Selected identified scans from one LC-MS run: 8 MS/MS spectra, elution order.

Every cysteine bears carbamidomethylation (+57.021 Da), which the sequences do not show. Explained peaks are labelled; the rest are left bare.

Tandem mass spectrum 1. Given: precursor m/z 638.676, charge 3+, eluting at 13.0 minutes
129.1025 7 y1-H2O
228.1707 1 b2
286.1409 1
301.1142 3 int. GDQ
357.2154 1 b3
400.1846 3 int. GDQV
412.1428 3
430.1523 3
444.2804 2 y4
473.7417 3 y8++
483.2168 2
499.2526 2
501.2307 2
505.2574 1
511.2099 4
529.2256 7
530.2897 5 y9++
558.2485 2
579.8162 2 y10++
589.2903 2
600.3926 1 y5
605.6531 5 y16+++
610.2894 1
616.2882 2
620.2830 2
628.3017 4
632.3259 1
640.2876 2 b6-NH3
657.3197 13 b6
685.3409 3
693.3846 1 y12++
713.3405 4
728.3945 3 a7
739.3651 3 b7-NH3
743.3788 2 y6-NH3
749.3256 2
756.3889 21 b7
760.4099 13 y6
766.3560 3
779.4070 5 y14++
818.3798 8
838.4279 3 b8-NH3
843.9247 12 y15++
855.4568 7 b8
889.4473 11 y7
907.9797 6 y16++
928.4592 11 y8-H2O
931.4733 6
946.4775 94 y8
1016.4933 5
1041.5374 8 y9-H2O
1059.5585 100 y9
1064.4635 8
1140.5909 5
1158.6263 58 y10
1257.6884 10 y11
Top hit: VKEGDQVVIGECRPLSK, 99%
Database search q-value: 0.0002

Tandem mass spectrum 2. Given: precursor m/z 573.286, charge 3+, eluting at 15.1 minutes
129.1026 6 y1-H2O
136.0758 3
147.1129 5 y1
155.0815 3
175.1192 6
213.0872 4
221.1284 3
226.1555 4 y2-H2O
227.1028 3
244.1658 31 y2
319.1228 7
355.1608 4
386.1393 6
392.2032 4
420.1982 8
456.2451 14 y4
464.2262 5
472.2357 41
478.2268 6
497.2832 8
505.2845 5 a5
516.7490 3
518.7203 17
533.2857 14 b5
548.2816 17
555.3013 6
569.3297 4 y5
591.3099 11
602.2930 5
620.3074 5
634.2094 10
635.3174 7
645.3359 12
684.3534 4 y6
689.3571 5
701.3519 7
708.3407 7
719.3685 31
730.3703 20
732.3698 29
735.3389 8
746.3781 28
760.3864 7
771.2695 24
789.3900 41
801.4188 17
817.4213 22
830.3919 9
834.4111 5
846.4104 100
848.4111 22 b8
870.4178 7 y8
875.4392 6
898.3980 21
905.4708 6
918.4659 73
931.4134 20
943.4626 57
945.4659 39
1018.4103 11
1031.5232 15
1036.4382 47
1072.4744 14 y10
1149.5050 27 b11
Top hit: IPANHLSDGEDIPDPK, 90%
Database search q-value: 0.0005

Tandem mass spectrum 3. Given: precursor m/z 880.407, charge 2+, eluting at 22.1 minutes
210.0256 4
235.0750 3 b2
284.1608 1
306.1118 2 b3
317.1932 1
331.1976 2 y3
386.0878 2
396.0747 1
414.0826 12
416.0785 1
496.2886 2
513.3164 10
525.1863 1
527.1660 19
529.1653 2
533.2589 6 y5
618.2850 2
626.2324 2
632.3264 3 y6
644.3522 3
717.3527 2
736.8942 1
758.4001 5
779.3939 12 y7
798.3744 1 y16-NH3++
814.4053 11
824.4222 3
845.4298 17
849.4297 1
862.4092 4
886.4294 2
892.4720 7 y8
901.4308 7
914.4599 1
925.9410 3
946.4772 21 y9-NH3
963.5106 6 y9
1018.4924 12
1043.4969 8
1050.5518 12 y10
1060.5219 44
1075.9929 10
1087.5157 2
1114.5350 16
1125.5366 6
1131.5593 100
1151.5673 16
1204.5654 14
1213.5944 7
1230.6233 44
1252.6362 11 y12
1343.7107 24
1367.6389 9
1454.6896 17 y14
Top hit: M(ox)SASDTTSAIFVSDSPK, 99%
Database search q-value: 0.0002

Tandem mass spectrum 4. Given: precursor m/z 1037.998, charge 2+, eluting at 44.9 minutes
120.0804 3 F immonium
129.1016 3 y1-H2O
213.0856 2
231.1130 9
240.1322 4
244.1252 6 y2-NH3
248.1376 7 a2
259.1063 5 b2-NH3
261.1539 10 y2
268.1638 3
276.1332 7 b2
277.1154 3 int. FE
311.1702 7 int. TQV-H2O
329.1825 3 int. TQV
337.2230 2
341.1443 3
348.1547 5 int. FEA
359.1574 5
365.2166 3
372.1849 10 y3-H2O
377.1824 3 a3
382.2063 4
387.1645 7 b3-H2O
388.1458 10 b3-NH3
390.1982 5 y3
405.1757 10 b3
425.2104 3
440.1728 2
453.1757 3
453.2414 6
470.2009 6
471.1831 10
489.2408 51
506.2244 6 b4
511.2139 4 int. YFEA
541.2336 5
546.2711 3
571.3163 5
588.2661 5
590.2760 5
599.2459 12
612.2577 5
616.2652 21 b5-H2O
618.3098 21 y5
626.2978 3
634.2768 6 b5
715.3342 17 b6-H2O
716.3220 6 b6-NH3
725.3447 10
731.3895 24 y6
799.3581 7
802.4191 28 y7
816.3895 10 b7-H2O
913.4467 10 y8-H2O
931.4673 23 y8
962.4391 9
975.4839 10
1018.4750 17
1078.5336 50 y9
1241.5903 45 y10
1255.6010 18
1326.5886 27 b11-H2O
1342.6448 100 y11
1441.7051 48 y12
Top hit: QFETQVTYFEALEVENK, 99%
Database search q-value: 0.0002

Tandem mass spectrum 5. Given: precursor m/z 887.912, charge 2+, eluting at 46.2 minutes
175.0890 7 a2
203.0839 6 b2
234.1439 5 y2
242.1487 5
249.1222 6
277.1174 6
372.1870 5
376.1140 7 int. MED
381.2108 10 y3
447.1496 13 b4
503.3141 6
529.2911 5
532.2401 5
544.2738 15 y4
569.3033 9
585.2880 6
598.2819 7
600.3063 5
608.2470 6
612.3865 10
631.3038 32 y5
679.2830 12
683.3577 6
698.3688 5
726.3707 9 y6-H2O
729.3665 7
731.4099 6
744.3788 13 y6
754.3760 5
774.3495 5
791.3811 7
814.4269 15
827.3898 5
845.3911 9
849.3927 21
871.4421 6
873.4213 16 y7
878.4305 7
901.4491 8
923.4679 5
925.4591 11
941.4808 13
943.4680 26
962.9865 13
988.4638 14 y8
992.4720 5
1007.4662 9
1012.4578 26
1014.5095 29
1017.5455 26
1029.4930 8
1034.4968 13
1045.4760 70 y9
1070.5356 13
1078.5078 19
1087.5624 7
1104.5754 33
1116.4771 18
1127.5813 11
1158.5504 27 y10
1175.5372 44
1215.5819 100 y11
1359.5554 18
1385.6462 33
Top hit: AMEDIGLGDEISYFSK, 99%
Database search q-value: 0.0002

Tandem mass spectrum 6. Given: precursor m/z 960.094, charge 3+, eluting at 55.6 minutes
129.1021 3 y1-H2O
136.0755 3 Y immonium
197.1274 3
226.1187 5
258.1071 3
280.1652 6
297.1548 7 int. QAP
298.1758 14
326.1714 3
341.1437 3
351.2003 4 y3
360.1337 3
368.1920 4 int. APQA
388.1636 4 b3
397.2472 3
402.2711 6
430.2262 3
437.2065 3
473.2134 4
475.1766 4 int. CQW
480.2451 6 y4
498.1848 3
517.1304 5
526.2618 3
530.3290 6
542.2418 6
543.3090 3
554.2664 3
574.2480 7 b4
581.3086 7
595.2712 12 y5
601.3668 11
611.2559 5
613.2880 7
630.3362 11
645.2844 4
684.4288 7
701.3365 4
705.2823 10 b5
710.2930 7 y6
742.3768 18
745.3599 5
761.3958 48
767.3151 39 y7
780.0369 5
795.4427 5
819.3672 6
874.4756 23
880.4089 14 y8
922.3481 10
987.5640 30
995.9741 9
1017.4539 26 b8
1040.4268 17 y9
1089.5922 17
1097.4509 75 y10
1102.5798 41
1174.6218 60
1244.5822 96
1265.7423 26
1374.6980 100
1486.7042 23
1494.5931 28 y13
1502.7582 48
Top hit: VCQWMLQAPQAASYFGCIGDDEFGK, 99%
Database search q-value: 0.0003
Probably mixed in: ITTVQEAADLICAQIAAK (2+), giving y4 402.2711, y5 530.3290, b5 543.3090, y6 601.3668, y7 761.3958, y8 874.4756, y9 987.5640, y10 1102.5798

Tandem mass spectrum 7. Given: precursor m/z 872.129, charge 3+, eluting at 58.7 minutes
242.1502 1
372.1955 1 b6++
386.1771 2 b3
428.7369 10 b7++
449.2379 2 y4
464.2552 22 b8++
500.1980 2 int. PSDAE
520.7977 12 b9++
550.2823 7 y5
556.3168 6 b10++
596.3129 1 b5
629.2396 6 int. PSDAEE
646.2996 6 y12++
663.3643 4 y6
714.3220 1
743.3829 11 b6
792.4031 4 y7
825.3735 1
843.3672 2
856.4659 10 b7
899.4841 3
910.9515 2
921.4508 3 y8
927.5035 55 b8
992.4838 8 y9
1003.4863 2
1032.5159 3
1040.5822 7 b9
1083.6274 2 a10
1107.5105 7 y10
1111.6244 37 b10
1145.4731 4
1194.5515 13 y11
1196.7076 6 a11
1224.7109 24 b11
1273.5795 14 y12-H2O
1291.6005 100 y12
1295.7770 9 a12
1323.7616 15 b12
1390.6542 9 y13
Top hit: RNDPLFLAIALVPSDAEEITSNTK, 99%
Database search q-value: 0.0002

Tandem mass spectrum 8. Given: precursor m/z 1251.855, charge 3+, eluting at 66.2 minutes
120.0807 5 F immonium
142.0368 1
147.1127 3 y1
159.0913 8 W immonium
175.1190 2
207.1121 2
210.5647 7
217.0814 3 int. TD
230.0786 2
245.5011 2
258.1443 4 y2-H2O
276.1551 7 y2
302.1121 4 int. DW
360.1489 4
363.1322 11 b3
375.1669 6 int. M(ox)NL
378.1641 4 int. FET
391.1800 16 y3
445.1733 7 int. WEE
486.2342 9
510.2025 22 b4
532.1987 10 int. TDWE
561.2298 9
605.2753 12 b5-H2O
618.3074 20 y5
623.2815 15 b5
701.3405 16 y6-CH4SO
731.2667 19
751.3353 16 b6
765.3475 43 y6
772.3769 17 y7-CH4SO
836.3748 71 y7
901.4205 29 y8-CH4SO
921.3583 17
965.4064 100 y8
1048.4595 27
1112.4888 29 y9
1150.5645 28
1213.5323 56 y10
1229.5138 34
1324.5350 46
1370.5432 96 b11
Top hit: M(ox)SQFIQNEDNFFTDWEESFETFEAM(ox)NLDEK, 90%
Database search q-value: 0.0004

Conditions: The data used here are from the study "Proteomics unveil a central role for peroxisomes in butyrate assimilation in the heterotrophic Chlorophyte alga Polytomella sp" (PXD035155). This sample is of Polytomella sp. SAG 198.80 origin. Experimental condition: strain: SAG 198.80; material: cells; medium: HAP medium with acetate (1 gC/L); time: exponential growth phase. The peptides come from proteins digested with trypsin. Tandem mass spectra were obtained on Q Exactive HF.